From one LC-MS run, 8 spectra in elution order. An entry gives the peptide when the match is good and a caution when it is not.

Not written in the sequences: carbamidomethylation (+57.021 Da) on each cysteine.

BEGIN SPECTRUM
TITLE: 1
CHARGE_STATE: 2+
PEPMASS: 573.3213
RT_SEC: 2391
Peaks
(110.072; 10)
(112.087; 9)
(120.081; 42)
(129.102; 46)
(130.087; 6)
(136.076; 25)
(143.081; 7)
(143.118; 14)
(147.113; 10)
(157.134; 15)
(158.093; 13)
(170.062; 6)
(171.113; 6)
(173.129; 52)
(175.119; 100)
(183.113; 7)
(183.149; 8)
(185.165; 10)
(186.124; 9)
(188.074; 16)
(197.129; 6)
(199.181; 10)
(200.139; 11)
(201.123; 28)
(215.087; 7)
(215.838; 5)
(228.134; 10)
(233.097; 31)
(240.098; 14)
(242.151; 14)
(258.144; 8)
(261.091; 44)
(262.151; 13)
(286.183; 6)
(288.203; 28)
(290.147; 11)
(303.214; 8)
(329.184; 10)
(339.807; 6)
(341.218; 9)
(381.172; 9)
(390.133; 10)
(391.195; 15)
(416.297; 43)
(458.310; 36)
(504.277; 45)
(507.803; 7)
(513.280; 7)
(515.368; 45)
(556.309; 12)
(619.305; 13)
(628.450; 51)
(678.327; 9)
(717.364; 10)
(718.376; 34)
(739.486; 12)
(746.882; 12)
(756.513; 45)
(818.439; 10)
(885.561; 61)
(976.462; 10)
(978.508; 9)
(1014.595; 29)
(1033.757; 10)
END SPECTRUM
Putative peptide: MEEQLVLKR
ID confidence: firm
Alternatives: none found
Share of listed intensity explained: 43%; Protein: Complex I assembly factor ACAD9, mitochondrial (ACAD9, Q9H845); Taxon: Homo sapiens; Order not fixed by the main ion series: none
Ions assigned: immonium R-NH3 at 112.087 | y1-NH3 at 158.093 | y1 at 175.119 | a2 at 233.097 | QL internal at 242.151 | b2 at 261.091 | y2-NH3 at 286.183 | y2 at 303.214 | QLV internal at 341.218 | b3 at 390.133 | y3 at 416.297 | y8++ at 507.803 | y4 at 515.368 | y5 at 628.450 | y6-NH3 at 739.486 | y6 at 756.513 | y7 at 885.561 | y8 at 1014.595

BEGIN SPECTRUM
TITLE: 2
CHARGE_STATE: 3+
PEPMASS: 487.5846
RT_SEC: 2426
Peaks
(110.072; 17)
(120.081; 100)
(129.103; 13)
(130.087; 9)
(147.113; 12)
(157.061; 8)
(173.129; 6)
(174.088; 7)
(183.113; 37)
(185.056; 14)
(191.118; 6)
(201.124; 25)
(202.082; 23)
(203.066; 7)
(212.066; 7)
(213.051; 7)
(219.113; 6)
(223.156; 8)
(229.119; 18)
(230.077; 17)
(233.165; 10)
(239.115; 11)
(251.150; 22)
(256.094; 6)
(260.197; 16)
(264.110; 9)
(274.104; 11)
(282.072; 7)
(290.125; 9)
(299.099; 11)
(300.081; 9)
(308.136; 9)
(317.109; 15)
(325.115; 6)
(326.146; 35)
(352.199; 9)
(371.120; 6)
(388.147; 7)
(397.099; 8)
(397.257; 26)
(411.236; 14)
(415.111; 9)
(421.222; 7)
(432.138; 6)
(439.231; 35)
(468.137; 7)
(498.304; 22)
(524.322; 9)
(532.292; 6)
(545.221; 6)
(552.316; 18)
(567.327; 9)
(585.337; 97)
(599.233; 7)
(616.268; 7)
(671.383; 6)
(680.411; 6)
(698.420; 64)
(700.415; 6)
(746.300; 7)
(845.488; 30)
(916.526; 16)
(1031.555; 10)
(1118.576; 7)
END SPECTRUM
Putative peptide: LDNSDAFLSTHLK
ID confidence: firm
Alternatives: none found
Share of listed intensity explained: 78%; Protein: C3a anaphylatoxin chemotactic receptor (C3AR1, Q16581); Taxon: Homo sapiens; Order not fixed by the main ion series: L1-D2
Ions assigned: immonium H at 110.072 | immonium F at 120.081 | y1-H2O at 129.103 | y1-NH3 at 130.087 | y1 at 147.113 | NS-CO internal at 174.088 | SD-H2O internal at 185.056 | AF-CO internal at 191.118 | a2 at 201.124 | NS internal at 202.082 | SD internal at 203.066 | AF internal at 219.113 | HL-CO internal at 223.156 | b2 at 229.119 | DN internal at 230.077 | TH internal at 239.115 | HL internal at 251.150 | SDA-H2O internal at 256.094 | y2 at 260.197 | SDA internal at 274.104 | DNS-H2O internal at 299.099 | STH-H2O internal at 308.136 | DNS internal at 317.109 | STH internal at 326.146 | THL internal at 352.199 | NSDA internal at 388.147 | y3 at 397.257 | DNSD internal at 432.138 | LSTH internal at 439.231 | y4 at 498.304 | b5 at 545.221 | y5-H2O at 567.327 | y5 at 585.337 | b6-NH3 at 599.233 | y6-H2O at 680.411 | y6 at 698.420 | b7-NH3 at 746.300 | y7 at 845.488 | y8 at 916.526 | y9 at 1031.555 | y10 at 1118.576

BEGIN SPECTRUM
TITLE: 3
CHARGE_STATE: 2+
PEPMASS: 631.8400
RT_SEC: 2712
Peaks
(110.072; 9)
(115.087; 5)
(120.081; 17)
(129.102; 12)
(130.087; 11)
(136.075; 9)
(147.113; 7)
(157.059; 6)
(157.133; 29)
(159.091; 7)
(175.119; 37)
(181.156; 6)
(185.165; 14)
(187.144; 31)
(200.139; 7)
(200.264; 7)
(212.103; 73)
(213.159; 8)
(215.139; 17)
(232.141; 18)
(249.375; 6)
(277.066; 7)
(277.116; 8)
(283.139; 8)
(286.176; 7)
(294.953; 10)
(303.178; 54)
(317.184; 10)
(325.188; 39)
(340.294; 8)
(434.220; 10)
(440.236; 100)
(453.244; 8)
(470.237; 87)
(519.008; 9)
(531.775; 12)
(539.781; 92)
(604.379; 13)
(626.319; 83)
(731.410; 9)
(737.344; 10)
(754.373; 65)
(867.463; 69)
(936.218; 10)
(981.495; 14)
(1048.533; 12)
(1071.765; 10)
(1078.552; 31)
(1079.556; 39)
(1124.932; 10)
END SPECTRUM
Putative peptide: LAPNLQWHAGR
ID confidence: firm
Alternatives: none found
Share of listed intensity explained: 67%; Protein: Dynein axonemal assembly factor 5 (DNAAF5, Q86Y56); Taxon: Homo sapiens; Order not fixed by the main ion series: L1-A2
Ions assigned: immonium H at 110.072 | a2 at 157.133 | immonium W at 159.091 | y1 at 175.119 | PN internal at 212.103 | y2 at 232.141 | APN internal at 283.139 | y3 at 303.178 | PNL internal at 325.188 | y4 at 440.236 | PNLQ internal at 453.244 | y9++ at 539.781 | y5 at 626.319 | y6-NH3 at 737.344 | y6 at 754.373 | y7 at 867.463 | y8 at 981.495 | y9 at 1078.552 | y9 13C at 1079.556

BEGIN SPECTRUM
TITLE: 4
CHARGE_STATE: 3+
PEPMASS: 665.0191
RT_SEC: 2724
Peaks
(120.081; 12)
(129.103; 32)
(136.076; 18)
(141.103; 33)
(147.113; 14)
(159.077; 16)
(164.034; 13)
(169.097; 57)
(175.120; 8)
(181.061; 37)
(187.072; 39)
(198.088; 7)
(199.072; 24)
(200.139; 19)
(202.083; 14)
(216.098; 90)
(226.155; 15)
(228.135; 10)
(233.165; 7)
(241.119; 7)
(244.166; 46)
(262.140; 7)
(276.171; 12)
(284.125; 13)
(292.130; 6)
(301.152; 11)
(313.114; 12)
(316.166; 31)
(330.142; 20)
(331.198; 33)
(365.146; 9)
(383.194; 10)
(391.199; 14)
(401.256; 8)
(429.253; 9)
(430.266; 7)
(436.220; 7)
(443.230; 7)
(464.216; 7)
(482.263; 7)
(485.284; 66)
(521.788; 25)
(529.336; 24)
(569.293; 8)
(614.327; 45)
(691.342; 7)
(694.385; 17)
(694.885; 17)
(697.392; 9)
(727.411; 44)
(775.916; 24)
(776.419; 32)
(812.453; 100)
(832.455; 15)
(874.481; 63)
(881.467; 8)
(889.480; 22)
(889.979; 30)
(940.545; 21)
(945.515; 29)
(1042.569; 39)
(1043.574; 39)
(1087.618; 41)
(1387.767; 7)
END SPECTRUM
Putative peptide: SQNLYSNVFKPADVVSPK
ID confidence: firm
Alternatives: none found
Share of listed intensity explained: 52%; Protein: C3a anaphylatoxin chemotactic receptor (C3AR1, Q16581); Taxon: Homo sapiens; Order not fixed by the main ion series: S1-Q2, S6-V8, P11-D13
Ions assigned: immonium F at 120.081 | y1-H2O at 129.103 | immonium Y at 136.076 | y1 at 147.113 | b2-H2O at 198.088 | b2-NH3 at 199.072 | b2 at 216.098 | y2-H2O at 226.155 | y2 at 244.166 | PAD internal at 284.125 | SNV internal at 301.152 | b3-NH3 at 313.114 | b3 at 330.142 | y3 at 331.198 | YSN internal at 365.146 | PADV internal at 383.194 | NLY internal at 391.199 | y4 at 430.266 | b4 at 443.230 | YSNV internal at 464.216 | PADVV internal at 482.263 | y5 at 529.336 | PADVVS internal at 569.293 | y13++ at 694.385 | y13++ 13C at 694.885 | y7-H2O at 697.392 | y14++ at 775.916 | y14++ 13C at 776.419 | y8 at 812.453 | y15++ at 832.455 | y16++ at 889.480 | y16++ 13C at 889.979 | y9 at 940.545 | y10 at 1087.618 | y13 at 1387.767

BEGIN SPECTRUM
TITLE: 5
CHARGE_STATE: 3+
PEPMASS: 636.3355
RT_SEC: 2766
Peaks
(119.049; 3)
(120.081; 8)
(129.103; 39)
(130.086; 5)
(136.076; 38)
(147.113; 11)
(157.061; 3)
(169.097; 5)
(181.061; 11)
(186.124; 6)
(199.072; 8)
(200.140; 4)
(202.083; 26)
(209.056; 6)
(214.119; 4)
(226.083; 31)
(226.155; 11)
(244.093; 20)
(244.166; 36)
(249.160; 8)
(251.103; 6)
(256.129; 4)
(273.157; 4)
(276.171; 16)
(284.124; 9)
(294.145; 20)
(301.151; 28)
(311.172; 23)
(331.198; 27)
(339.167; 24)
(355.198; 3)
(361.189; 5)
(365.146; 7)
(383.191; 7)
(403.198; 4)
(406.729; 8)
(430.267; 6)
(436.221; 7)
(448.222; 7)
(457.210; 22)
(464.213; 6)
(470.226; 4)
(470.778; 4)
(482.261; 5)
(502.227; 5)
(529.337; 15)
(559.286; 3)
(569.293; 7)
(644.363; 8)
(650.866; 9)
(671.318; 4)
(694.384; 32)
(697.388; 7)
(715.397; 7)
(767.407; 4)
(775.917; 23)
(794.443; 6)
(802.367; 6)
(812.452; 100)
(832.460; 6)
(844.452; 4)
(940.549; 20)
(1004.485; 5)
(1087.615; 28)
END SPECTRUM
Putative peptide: Q[+0.9840]NLYSNVFKPADVVSPK
ID confidence: fair
Alternatives: QN[+0.9840]LYSNVFKPADVVSPK - speculative
Protein: C3a anaphylatoxin chemotactic receptor (C3AR1, Q16581); Taxon: Homo sapiens
Ions assigned, taking the likeliest candidate: immonium F at 120.081 | y1-H2O at 129.103 | y1-NH3 at 130.086 | immonium Y at 136.076 | y1 at 147.113 | PA internal at 169.097 | NV-CO internal at 186.124 | SN internal at 202.083 | NV internal at 214.119 | b2-H2O at 226.083 | y2-H2O at 226.155 | b2 at 244.093 | y2 at 244.166 | YS internal at 251.103 | FK internal at 276.171 | PAD internal at 284.124 | SNV internal at 301.151 | y3 at 331.198 | b3-H2O at 339.167 | NVF internal at 361.189 | YSN internal at 365.146 | PADV internal at 383.191 | y8++ at 406.729 | y4 at 430.267 | SNVF internal at 448.222 | YSNV internal at 464.213 | y9++ at 470.778 | PADVV internal at 482.261 | b4-H2O at 502.227 | y5 at 529.337 | PADVVS internal at 569.293 | y6 at 644.363 | y12++ at 650.866 | y13++ at 694.384 | y7-H2O at 697.388 | y7 at 715.397 | y14-NH3++ at 767.407 | y14++ at 775.917 | y8-H2O at 794.443 | b7-H2O at 802.367 | y8 at 812.452 | y15++ at 832.460 | y9 at 940.549 | y10 at 1087.615

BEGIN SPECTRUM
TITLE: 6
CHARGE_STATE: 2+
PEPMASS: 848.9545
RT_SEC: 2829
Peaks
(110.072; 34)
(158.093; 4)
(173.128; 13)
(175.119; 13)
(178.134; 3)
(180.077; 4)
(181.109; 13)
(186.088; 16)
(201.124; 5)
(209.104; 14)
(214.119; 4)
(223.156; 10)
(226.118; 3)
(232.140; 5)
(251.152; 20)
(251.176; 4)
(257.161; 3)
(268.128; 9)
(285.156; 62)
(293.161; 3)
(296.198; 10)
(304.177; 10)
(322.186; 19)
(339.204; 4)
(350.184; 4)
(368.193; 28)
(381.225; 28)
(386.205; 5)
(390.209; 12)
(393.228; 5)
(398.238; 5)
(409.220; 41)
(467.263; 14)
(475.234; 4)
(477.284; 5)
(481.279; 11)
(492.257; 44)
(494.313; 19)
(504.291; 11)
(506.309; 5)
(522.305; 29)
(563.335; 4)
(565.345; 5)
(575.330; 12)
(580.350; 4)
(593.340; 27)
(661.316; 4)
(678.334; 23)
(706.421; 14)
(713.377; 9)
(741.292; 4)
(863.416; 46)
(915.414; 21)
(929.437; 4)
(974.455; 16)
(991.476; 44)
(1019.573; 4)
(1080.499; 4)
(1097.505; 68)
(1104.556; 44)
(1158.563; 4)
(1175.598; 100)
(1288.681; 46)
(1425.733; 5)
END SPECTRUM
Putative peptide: SLAHLALQGQWPYGR
ID confidence: good
Alternatives: none found
Share of listed intensity explained: 69%; Protein: C3a anaphylatoxin chemotactic receptor (C3AR1, Q16581); Taxon: Homo sapiens; Order not fixed by the main ion series: S1-L2, G9-Q10, P12-Y13
Ions assigned: immonium H at 110.072 | y1-NH3 at 158.093 | a2 at 173.128 | y1 at 175.119 | AH-CO internal at 181.109 | QG internal at 186.088 | b2 at 201.124 | AH internal at 209.104 | HL-CO internal at 223.156 | y2 at 232.140 | HL internal at 251.152 | LAH internal at 322.186 | a4 at 381.225 | AHLA internal at 393.228 | b4 at 409.220 | y4-NH3 at 475.234 | y4 at 492.257 | b5-H2O at 504.291 | b5 at 522.305 | a6 at 565.345 | b6-H2O at 575.330 | b6 at 593.340 | y5-NH3 at 661.316 | y5 at 678.334 | b7 at 706.421 | y12++ at 713.377 | y7 at 863.416 | y8-NH3 at 974.455 | y8 at 991.476 | b10 at 1019.573 | y9 at 1104.556 | y10-NH3 at 1158.563 | y10 at 1175.598 | y11 at 1288.681 | y12 at 1425.733

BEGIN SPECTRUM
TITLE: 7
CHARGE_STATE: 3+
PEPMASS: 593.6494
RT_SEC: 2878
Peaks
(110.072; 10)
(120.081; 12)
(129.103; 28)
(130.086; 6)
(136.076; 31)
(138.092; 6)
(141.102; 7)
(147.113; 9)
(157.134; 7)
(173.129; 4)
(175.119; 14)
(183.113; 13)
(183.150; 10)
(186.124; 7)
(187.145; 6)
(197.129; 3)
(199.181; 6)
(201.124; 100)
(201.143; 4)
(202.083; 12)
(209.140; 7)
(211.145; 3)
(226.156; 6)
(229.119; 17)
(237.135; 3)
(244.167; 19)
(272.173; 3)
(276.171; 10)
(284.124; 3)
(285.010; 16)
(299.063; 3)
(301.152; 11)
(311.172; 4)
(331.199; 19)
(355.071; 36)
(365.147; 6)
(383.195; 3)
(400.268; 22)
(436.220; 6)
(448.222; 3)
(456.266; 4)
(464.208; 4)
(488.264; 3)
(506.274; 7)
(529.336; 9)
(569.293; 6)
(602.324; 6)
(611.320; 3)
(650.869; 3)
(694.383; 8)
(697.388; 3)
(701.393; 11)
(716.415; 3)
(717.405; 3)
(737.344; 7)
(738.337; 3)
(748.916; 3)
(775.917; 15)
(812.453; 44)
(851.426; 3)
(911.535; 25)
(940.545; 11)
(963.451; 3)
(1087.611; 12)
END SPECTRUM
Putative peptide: N[+0.9840]LYSNVFKPADVVSPK
ID confidence: firm
Alternatives: none found
Share of listed intensity explained: 59%; Protein: C3a anaphylatoxin chemotactic receptor (C3AR1, Q16581); Taxon: Homo sapiens; Order not fixed by the main ion series: N1-L2, N5-V6, P9-D11
Ions assigned: immonium F at 120.081 | y1-H2O at 129.103 | y1-NH3 at 130.086 | immonium Y at 136.076 | y1 at 147.113 | a2 at 201.124 | SN internal at 202.083 | y2-H2O at 226.156 | b2 at 229.119 | y2 at 244.167 | FK internal at 276.171 | PAD internal at 284.124 | SNV internal at 301.152 | y3 at 331.199 | YSN internal at 365.147 | PADV internal at 383.195 | SNVF internal at 448.222 | y5 at 529.336 | PADVVS internal at 569.293 | y12++ at 650.869 | y13++ at 694.383 | y7-H2O at 697.388 | y14++ at 775.917 | y8 at 812.453 | y9 at 940.545 | y10 at 1087.611

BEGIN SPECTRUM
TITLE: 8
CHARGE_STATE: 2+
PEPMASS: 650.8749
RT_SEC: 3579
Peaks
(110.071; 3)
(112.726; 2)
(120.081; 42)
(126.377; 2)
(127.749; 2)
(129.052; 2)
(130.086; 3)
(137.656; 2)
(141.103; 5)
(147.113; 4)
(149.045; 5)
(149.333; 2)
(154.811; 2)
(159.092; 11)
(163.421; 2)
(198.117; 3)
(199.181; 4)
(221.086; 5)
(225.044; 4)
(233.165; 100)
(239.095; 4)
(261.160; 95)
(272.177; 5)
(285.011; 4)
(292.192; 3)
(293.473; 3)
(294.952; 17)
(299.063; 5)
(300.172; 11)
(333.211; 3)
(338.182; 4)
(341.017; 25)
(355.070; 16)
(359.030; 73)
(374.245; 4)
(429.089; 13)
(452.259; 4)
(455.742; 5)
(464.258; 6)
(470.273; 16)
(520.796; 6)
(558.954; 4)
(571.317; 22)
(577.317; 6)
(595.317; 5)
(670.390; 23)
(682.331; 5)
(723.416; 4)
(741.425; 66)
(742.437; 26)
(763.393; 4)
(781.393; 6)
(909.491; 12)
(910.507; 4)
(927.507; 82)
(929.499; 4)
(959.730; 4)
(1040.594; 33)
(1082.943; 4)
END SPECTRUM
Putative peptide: FLIWAVTHSVK
ID confidence: firm
Alternatives: none found
Share of listed intensity explained: 67%; Protein: Very-long-chain (3R)-3-hydroxyacyl-CoA dehydratase 2 (HACD2, Q6Y1H2); Taxon: Homo sapiens; Order not fixed by the main ion series: F1-L2, S9-V10
Ions assigned: immonium H at 110.071 | immonium F at 120.081 | y1-NH3 at 130.086 | y1 at 147.113 | immonium W at 159.092 | a2 at 233.165 | b2 at 261.160 | IW-CO internal at 272.177 | IW internal at 300.172 | y3 at 333.211 | VTH internal at 338.182 | b3 at 374.245 | y4-H2O at 452.259 | y8-NH3++ at 455.742 | y8++ at 464.258 | y4 at 470.273 | y9++ at 520.796 | y5 at 571.317 | y6 at 670.390 | y7-H2O at 723.416 | y7 at 741.425 | y8-H2O at 909.491 | y8 at 927.507 | y9 at 1040.594

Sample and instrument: The origin of the sample is Homo sapiens. The experiment used HCD for fragmentation.